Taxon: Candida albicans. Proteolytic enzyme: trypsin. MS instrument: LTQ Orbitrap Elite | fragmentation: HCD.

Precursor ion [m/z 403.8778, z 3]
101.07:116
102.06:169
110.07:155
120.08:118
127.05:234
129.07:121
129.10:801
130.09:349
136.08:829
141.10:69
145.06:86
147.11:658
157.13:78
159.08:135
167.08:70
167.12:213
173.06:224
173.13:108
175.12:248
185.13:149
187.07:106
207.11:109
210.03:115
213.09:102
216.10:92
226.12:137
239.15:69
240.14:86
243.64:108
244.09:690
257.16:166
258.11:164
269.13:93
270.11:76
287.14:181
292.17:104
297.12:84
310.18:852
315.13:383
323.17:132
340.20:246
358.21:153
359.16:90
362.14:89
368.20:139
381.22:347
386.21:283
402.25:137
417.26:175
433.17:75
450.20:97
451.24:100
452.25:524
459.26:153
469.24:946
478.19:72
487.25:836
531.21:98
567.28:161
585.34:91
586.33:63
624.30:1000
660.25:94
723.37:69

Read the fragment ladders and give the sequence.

The neutral mass of the precursor (m/z 403.8778, 3+) is 1208.612 Da.

y ions read from the C-terminal end; the starting point is water plus a proton (19.018):
y1 147.11: +128.09 = K
y2 310.18: +163.07 = Y
y3 381.22: +71.04 = A
y4 452.25: +71.03 = A
y5 567.28: +115.03 = D
y6 624.30: +57.02 = G
y7 723.37: +99.07 = V
Delta (MH+ - last y): 486.25 = an open gap

The b series is read from the N-terminus and starts from a proton (1.007):
b 257.16: +256.15 = a gap that may be K + Q (this step gives no order)
b 386.21: +129.05 = E
b 487.25: +101.04 = T
b 586.33: +99.08 = V

That gives <256.15>ETVGDAAYK; these steps do not settle the rest.

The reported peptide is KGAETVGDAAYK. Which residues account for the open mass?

The gap of 256.15 is KGA, calculated 256.154.
Total: 1208.604 Da calculated, 1208.612 Da from the precursor.

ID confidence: 99%
Peak annotations: 101.07 is int GA-CO, 102.06 is immonium E, 120.08 is b3-H2O^2, 129.07 is int GA, 129.10 is y1-H2O, 130.09 is y1-NH3, 136.08 is immonium Y, 145.06 is int GD-CO, 147.11 is y1, 159.08 is int DA-CO, 173.06 is int GD, 187.07 is int DA, 239.15 is b3-H2O, 240.14 is b3-NH3, 244.09 is int GDA, 257.16 is b3, 258.11 is int GAE, 292.17 is y2-H2O, 310.18 is y2, 315.13 is int GDAA, 358.21 is a4, 359.16 is int GAET, 368.20 is b4-H2O, 381.22 is y3, 386.21 is b4, 452.25 is y4, 459.26 is a5, 469.24 is b5-H2O, 487.25 is b5, 567.28 is y5, 586.33 is b6, 624.30 is y6, 723.37 is y7